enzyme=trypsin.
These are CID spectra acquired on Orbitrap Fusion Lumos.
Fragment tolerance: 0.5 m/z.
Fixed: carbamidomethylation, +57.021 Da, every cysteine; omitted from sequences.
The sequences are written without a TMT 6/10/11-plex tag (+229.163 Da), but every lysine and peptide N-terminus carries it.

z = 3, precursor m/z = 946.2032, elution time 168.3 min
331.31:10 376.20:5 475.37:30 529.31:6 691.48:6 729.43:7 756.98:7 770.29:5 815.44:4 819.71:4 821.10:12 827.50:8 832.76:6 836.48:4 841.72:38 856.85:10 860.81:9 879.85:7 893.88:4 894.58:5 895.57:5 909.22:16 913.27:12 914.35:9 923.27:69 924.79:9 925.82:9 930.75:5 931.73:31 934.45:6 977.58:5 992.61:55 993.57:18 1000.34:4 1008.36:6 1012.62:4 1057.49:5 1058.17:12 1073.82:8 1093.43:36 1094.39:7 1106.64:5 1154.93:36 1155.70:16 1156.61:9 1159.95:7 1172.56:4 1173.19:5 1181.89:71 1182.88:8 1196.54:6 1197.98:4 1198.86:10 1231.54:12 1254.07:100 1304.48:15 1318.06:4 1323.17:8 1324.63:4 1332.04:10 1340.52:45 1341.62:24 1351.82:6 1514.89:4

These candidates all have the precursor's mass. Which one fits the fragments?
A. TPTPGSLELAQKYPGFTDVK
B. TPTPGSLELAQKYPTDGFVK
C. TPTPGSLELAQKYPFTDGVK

A fits best.

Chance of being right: 99%
Ions assigned: 376.20 (y1), 475.37 (y2), 691.48 (y4), 895.57 (y6), 992.61 (y7), 756.98 (y9++), 821.10 (y10++), 856.85 (y11++), 913.27 (y12++), 977.58 (y13++), 1154.93 (y17++), 1254.07 (y19++), 331.31 (b1), 529.31 (b3), 1012.62 (b8), 1324.63 (b11), 841.72 (b12++), 923.27 (b13++), 1000.34 (b15++), 1073.82 (b16++), 1181.89 (b18++), 1231.54 (b19++), 993.57 (y7 13C)